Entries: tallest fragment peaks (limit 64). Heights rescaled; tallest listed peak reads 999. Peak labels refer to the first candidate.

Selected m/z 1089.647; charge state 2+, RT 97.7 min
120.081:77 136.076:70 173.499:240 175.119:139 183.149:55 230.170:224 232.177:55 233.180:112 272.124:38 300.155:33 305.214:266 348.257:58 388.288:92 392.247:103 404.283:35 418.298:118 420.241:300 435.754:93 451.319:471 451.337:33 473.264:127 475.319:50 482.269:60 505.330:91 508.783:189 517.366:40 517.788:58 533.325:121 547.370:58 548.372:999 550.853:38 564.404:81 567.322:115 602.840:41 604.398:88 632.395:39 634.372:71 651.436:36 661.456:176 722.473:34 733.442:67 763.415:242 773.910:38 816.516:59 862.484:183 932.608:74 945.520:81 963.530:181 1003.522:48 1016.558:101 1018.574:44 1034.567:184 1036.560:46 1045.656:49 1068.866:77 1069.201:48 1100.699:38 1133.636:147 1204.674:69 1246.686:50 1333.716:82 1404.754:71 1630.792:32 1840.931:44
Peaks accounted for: 451.319 (y(1)+), 548.372 (y(2)+), 661.456 (y(3)+), 1045.656 (y(7)+), 420.241 (b(1)+), 533.325 (b(2)+), 634.372 (b(3)+), 763.415 (b(4)+), 862.484 (b(5)+), 963.530 (b(6)+), 1034.567 (b(7)+), 1133.636 (b(8)+), 1204.674 (b(9)+), 1333.716 (b(10)+), 1404.754 (b(11)+), 945.520 (b(6)-H2O+), 1016.558 (b(7)-H2O+), 392.247 (a(1)+), 505.330 (a(2)+), 272.124 (int(AEA)), 300.155 (int(VAE)), 305.214 (intact tag)
Candidates: {"[+304.2071]-DITEVTAVAEAILPK[+304.2071]": "confident"}
Modified residues: a TMTpro tag on the N-terminus and a TMTpro tag on K15
Formula: C86[13C]14H170N18[15N]4O30
Matched intensity: 57%
Bond coverage: 14 of 14
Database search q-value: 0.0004
Protein: E1A-binding protein p400 (Ep400, A0A0G2JU09)
Species: Rattus norvegicus

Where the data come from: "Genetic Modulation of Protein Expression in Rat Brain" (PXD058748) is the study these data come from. The sample is from Rattus norvegicus. Conditions of this sample: material: whole brain. Enzyme: trypsin. The peptide ions were fragmented by HCD; the mass spectrometer was Orbitrap Fusion.